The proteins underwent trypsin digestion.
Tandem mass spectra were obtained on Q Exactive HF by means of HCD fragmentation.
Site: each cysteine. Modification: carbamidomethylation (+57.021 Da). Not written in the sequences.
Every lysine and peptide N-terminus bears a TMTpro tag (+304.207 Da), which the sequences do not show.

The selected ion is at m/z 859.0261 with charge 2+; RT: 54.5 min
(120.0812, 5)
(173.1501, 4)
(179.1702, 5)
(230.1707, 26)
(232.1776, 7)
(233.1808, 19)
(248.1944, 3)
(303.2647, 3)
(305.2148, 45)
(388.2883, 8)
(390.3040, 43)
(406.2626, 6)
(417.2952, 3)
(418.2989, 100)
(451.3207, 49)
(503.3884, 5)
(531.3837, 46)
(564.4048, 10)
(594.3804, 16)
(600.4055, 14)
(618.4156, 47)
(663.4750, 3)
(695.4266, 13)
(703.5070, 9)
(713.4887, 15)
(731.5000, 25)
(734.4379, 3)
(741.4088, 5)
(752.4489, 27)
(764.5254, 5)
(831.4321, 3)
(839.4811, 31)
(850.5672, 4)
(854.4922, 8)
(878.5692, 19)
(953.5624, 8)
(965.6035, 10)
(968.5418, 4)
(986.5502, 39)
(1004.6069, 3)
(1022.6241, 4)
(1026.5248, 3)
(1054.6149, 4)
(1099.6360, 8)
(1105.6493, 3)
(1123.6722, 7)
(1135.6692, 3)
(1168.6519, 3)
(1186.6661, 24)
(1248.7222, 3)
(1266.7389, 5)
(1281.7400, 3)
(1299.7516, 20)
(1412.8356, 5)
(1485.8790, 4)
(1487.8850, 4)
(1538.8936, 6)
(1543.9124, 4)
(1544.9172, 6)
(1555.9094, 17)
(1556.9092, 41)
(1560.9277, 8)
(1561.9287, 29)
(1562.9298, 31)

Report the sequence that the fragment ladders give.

Precursor record: m/z 859.0261 | charge 2+ | neutral mass 1716.038 Da.

Stepping through the y ions from the C-terminus, beginning from water plus a proton (19.018):
y1 451.3207: +432.3029 = K(+304.21)
y2 594.3804: +143.0597 = E(+14.02)
y3 695.4266: +101.0462 = T
y4 752.4489: +57.0223 = G
y5 839.4811: +87.0322 = S
y6 986.5502: +147.0691 = F
y7 1099.6360: +113.0858 = L/I
y8 1186.6661: +87.0301 = S
y9 1299.7516: +113.0855 = L/I
Spacing between the final y ion and MH+: 417.29 = L/I with the terminal +304.21

b series, read from the N-terminus, beginning at a proton (1.007):
b1 418.2989: +417.2916 = L/I with the terminal +304.21
b2 531.3837: +113.0848 = L/I
b3 618.4156: +87.0319 = S
b4 731.5000: +113.0844 = L/I
b5 878.5692: +147.0692 = F
b6 965.6035: +87.0343 = S
b7 1022.6241: +57.0206 = G
b8 1123.6722: +101.0481 = T
b9 1266.7389: +143.0667 = E(+14.02)
From the last b ion up to MH+ less water: 432.30 = K(+304.21)

The matched sequence, IISIFSGTE[+14.0157]K, has a theoretical mass of 1716.032 Da. The steps do not tell L from I, so the letters chosen there are not shown by the ladders.

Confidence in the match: 90%
Identified fragments: 120.08 imm F, 305.21 intact tag, 390.30 a(1), 418.30 b(1), 451.32 y(1), 503.39 a(2), 531.38 b(2), 594.38 y(2), 600.41 b(3)-18, 618.42 b(3), 695.43 y(3), 703.51 a(4), 713.49 b(4)-18, 731.50 b(4), 734.44 y(4)-18, 752.45 y(4), 839.48 y(5), 878.57 b(5), 965.60 b(6), 968.54 y(6)-18, 986.55 y(6), 1004.61 b(7)-18, 1022.62 b(7), 1099.64 y(7), 1123.67 b(8), 1168.65 y(8)-18, 1186.67 y(8), 1248.72 b(9)-18, 1266.74 b(9), 1281.74 y(9)-18, 1299.75 y(9)